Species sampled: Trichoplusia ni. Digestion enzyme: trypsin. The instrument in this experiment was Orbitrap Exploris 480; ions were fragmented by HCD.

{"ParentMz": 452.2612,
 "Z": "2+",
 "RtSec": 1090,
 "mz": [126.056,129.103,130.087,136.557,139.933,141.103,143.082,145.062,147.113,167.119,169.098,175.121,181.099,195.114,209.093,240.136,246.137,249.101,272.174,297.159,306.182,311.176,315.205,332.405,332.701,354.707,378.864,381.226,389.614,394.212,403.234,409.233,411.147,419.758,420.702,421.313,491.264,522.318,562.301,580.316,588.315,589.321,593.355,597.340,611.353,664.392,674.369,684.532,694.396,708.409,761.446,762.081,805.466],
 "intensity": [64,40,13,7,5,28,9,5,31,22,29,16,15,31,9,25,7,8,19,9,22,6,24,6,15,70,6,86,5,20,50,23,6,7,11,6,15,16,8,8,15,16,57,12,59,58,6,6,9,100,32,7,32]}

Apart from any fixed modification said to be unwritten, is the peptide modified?
No, there is none to report.

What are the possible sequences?
AAPAALHPR (99%)

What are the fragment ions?
381.226 y7^2+, 664.392 y6, 593.355 y5, 761.446 y7, 240.136 b3, 409.233 y3, 272.174 y2, 522.318 y4, 175.121 y1, 332.701 y6^2+, 143.082 b2, 311.176 b4

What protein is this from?
DNA replication licensing factor MCM4 (LOC113503128, A0A7E5WIZ7), residues 392 to 400.

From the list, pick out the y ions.
y1, y2, y3, y4, y5, y6 and y7.